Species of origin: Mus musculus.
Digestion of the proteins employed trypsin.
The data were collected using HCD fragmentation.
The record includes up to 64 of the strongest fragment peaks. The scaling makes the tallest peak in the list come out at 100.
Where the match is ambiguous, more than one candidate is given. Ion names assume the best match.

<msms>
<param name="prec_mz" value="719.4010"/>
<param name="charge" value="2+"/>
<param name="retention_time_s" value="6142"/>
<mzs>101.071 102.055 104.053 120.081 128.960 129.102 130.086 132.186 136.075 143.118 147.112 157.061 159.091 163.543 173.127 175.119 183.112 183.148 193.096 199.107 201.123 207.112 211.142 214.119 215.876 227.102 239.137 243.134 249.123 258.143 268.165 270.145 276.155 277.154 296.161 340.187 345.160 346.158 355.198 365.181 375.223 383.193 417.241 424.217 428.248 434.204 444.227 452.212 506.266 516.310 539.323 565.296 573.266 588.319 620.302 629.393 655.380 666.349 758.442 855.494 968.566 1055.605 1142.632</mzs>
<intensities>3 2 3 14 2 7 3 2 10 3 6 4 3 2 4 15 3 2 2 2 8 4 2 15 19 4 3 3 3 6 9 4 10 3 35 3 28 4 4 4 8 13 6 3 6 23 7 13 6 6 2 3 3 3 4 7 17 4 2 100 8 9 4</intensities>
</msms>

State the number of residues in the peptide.
It contains 13 residues.

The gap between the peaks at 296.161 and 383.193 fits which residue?
Taking the difference yields 87.032, in agreement with serine (S), residue mass 87.032.

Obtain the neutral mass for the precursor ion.
The neutral mass is 1436.787 Da, from (m/z − 1.00728) × 2.

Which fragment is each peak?
101.07 imm Q
102.06 imm E
173.13 int. LS-CO
175.12 y1
183.11 int. LS-H2O
183.15 int. LP-CO
199.11 int. PE-CO
201.12 int. LS
211.14 int. LP
227.10 int. PE
243.13 int. EI
268.17 a3
296.16 b3
340.19 int. LPE
355.20 a4
365.18 b4-H2O
383.19 b4
417.24 y3
428.25 y7^2
452.21 b5-H2O
516.31 y4
565.30 b6-H2O
629.39 y5
655.38 y12-NH3^2
758.44 y6
855.49 y7
968.57 y8
1055.61 y9
1142.63 y10

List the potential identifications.
#1 (pyro)-QALSSLPEIVLER, probability 99%

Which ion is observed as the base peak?
The ion at m/z 855.494 is y7, corresponding to the last 7 residues (PEIVLER), charge 1+.